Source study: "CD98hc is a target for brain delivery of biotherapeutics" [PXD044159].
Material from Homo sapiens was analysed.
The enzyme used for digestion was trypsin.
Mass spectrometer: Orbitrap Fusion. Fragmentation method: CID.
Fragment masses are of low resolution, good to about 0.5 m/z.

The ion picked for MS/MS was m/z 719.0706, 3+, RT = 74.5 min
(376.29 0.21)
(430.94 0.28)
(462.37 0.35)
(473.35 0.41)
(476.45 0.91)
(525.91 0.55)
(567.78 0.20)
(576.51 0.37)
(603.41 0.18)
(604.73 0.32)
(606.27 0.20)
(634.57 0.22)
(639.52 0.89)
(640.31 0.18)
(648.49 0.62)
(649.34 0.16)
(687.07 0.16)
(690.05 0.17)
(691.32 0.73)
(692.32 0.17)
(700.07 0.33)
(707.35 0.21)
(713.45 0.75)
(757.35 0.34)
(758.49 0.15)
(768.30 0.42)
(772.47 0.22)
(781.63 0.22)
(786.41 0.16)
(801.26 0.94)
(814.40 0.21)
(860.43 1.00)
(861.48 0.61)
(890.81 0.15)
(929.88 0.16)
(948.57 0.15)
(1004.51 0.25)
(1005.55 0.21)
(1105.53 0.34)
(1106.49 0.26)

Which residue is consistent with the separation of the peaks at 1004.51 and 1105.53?
That is a gap of 101.02, so it matches threonine (T) (residue mass 101.05).

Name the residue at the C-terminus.
Lysine, K.

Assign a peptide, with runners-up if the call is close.
- [TMT6plex]-VVITDGHVTGSPC[Carbamidomethyl]GGIK[TMT6plex]	almost certain

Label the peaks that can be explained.
y1+ 376.29; y6++ 430.94; b7++ 476.45; b8++ 525.91; b9++ 576.51; y4+ 603.41; b10++ 604.73; b11-H2O++ 639.52; b11++ 648.49; y12++ 700.07; y13++ or b5+ 757.35; a6+ 786.41; b6+ 814.40; y6+ 860.43; y6+ 13C 861.48; b16++ 890.81; y8+ 1004.51; y9+ 1105.53; y9+ 13C 1106.49